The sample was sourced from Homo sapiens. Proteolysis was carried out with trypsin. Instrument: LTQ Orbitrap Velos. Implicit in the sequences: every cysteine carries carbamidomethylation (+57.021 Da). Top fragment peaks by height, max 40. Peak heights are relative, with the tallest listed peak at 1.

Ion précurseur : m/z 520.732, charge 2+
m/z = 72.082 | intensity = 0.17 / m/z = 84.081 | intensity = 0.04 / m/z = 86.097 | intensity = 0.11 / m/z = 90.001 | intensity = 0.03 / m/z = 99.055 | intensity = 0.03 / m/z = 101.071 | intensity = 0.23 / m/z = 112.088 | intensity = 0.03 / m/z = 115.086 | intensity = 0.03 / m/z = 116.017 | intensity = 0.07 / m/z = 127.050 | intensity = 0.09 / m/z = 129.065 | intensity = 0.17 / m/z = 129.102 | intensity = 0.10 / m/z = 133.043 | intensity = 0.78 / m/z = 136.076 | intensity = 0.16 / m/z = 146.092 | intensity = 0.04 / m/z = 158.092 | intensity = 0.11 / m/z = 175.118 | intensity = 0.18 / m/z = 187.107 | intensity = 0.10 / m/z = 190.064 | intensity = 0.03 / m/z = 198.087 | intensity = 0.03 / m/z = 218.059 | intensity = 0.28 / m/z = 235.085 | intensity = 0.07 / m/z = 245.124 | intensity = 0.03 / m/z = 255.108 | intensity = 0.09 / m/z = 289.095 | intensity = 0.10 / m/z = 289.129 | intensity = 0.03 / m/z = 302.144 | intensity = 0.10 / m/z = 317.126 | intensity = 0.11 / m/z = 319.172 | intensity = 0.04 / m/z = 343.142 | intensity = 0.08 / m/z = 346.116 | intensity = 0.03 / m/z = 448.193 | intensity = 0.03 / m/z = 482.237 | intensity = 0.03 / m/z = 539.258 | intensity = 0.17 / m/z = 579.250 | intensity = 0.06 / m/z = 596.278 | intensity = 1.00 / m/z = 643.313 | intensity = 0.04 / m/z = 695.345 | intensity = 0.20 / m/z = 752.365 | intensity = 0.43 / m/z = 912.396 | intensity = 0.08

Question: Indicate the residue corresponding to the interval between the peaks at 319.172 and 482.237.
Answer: Gap: 163.065 | Match: tyrosine (Y) | Residue mass: 163.063

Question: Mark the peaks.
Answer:
ion	m/z
V immonium	72.082
a(2)+	101.071
R-NH3 immonium	112.088
b(2)+	129.065
C(cam) immonium	133.043
Y immonium	136.076
y(1)-NH3+	158.092
y(1)+	175.118
int CG-CO	190.064
int CG	218.059
y(2)-NH3+	245.124
b(3)+	289.095
y(3)-NH3+	302.144
int CGV	317.126
y(3)+	319.172
b(4)+	346.116
y(9)-NH3++	448.193
y(4)+	482.237
y(5)+	539.258
y(6)-NH3+	579.250
y(6)+	596.278
y(7)+	695.345
y(8)+	752.365
y(9)+	912.396

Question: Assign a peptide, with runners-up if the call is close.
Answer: {"GACGVGGYGSR": "99%"}

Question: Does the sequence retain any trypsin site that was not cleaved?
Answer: No.

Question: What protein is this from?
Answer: Keratin, type II cytoskeletal 5 (KRT5, P13647), residues 53 to 63.

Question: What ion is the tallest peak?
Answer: Ion y(6)+ is the peak at m/z 596.278: the last 6 residues (GGYGSR), charge 1+.